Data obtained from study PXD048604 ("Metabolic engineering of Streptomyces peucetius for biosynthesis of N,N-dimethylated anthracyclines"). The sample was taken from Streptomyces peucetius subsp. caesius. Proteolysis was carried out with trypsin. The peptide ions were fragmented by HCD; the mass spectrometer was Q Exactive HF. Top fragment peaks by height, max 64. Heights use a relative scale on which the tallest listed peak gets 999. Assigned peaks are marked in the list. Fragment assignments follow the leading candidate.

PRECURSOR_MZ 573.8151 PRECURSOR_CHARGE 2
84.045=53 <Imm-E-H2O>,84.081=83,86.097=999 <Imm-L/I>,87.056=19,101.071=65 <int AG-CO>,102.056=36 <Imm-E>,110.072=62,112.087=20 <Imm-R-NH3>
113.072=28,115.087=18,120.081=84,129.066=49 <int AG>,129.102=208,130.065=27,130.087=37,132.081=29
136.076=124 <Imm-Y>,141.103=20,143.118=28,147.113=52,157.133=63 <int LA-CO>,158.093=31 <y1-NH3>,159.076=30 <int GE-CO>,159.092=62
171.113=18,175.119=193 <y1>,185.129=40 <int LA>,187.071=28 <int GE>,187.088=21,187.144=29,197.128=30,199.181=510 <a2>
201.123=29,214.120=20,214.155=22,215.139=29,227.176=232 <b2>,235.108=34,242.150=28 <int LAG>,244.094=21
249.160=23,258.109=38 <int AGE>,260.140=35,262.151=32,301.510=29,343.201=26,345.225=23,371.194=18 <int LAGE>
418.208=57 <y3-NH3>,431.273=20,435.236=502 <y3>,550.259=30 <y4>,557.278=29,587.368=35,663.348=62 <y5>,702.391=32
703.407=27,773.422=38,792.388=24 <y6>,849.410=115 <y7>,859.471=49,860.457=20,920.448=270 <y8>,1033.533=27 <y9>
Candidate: ILAGELDPYR 99%
Mods: none; Theoretical neutral mass: 1145.6081 Da; Precursor mass error: +6.6 ppm; Cleavages seen: 8 of 9; Precursor neutral mass: 1145.616 Da